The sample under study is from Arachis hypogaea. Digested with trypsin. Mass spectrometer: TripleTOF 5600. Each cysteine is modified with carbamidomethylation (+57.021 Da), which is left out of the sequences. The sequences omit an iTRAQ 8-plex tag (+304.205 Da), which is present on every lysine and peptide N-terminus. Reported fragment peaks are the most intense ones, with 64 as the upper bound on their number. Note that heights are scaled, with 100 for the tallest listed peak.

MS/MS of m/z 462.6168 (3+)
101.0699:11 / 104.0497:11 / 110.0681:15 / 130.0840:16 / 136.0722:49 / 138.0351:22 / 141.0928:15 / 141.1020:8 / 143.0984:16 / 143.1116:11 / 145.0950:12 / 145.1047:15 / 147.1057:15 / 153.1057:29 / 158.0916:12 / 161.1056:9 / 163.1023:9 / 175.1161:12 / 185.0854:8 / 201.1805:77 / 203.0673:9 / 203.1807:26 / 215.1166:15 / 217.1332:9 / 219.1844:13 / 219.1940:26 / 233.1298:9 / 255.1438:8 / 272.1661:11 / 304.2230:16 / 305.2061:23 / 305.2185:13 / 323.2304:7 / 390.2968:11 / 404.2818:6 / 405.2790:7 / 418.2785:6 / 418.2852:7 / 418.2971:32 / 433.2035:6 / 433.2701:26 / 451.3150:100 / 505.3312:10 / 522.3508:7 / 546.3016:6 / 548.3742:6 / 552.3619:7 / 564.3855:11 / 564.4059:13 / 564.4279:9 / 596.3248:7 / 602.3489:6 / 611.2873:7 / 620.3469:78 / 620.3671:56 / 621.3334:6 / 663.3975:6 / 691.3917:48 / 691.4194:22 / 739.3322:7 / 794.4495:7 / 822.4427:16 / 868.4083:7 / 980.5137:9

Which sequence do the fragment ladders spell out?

Precursor neutral mass is 1384.829 Da (m/z 462.6168, charge state 3+).

b ladder as read from the N-terminus, with a proton (1.007) as the base:
b1 418.2971: +417.2898 = L/I with the terminal +304.21
b2 505.3312: +87.0341 = S
b3 620.3469: +115.0157 = D
b4 691.3917: +71.0448 = A
b5 822.4427: +131.0510 = M
From the last b ion to the whole peptide (MH+ - H2O): 545.38 = a mass that would fit K(+304.21) + L/I

Together the steps give LSDAM<545.38>, with each open stretch written as its mass. Any L could be I.

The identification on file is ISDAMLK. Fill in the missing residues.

LK(itraq8) accounts for the 545.38 gap (calc. 545.384).
The whole peptide comes to 1384.821 Da, against 1384.829 measured.

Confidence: 0.99
Identified fragments: 451.3150 y1, 620.3469 b3, 691.3917 b4, 418.2971 b1, 822.4427 b5, 564.4059 y2, 390.2968 a1, 505.3312 b2, 602.3489 b3-H2O, 663.3975 a4